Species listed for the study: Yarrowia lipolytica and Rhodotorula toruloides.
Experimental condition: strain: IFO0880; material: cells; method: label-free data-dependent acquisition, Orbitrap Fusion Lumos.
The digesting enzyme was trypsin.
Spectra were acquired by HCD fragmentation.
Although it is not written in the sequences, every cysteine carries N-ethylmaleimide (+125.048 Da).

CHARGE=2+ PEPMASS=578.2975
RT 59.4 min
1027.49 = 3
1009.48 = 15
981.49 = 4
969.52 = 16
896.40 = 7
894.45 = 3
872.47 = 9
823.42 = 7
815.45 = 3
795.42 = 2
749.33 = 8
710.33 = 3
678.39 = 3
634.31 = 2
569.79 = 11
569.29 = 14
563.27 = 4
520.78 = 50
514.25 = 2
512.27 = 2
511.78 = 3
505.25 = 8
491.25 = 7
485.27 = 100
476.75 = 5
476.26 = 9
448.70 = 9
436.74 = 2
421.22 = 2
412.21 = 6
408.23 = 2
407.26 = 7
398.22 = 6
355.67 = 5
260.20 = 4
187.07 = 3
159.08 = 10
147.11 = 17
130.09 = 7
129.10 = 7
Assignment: DAPGHRDFIK
How sure: confident, 99%
Modified residues: none; Elemental formula: C51H78N16O15; Mass error: -2.4 ppm; Bonds covered: 9 of 9; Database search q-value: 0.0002; Measured neutral mass: 1154.580 Da; Termini: one end was not made by the enzyme; Order not shown by the fragments: none
Assignments: {"y1-H2O": 129.10, "y1-NH3": 130.09, "y1": 147.11, "a2": 159.08, "b2": 187.07, "y2": 260.20, "y3": 407.26, "y6 2+": 408.23, "y7 2+": 436.74, "b8 2+": 448.70, "y8-H2O 2+": 476.26, "y8-NH3 2+": 476.75, "y8 2+": 485.27, "b9 2+": 505.25, "y9-H2O 2+": 511.78, "y9-NH3 2+": 512.27, "y9 2+": 520.78, "int(PGHRD)": 563.27, "precursor-H2O 2+": 569.29, "precursor-NH3 2+": 569.79, "b6": 634.31, "y5": 678.39, "int(PGHRDF)": 710.33, "b7": 749.33, "y6": 815.45, "y7": 872.47, "b8": 896.40, "y8": 969.52, "a9": 981.49, "b9": 1009.48}